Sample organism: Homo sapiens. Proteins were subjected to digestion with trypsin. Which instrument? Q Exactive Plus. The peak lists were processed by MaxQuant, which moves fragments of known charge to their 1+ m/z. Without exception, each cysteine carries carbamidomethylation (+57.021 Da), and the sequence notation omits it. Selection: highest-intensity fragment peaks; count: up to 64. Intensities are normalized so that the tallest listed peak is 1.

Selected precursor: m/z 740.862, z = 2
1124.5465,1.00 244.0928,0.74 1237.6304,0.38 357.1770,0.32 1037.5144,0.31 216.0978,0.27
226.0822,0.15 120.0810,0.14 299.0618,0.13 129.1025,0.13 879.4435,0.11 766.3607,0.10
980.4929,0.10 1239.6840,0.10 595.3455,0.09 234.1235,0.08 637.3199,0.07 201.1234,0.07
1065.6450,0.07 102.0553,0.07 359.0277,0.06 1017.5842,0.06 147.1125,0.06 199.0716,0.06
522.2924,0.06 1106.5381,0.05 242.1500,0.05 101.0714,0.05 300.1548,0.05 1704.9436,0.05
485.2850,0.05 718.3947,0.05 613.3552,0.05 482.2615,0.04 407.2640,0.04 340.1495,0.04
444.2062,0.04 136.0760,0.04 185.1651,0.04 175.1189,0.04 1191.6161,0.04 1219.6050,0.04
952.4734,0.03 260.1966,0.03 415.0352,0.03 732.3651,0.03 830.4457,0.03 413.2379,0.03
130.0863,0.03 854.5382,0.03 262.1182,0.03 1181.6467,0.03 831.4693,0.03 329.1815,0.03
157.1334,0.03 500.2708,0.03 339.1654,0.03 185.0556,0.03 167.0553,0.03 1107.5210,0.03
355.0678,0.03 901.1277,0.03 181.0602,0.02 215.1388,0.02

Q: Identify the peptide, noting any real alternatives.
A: NEISGTLEDDFLK (firm)

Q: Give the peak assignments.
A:
| m/z | ion |
|---|---|
| 102.0553 | Imm-E |
| 120.0810 | Imm-F |
| 129.1025 | y1-H2O+ |
| 130.0863 | y1-NH3+ |
| 147.1125 | y1+ |
| 201.1234 | int IS |
| 215.1388 | int TL |
| 216.0978 | a2+ |
| 226.0822 | b2-H2O+ |
| 244.0928 | b2+ |
| 260.1966 | y2+ |
| 329.1815 | a3+ |
| 339.1654 | b3-H2O+ |
| 340.1495 | b3-NH3+ |
| 357.1770 | b3+ |
| 407.2640 | y3+ |
| 444.2062 | b4+ |
| 522.2924 | y4+ |
| 637.3199 | y5+ |
| 766.3607 | y6+ |
| 879.4435 | y7+ |
| 980.4929 | y8+ |
| 1037.5144 | y9+ |
| 1106.5381 | y10-H2O+ |
| 1107.5210 | y10-NH3+ |
| 1124.5465 | y10+ |
| 1237.6304 | y11+ |

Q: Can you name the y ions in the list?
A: y1, y2, y3, y4, y5, y6, y7, y8, y9, y10 and y11.

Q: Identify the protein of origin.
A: Uncharacterized protein NKAPD1 (NKAPD1, Q6ZUT1), residues 77 to 89.

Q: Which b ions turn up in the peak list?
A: b2, b3 and b4.

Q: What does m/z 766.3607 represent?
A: Ion y6+ is the peak at m/z 766.3607: the last 6 residues (EDDFLK), charge 1+.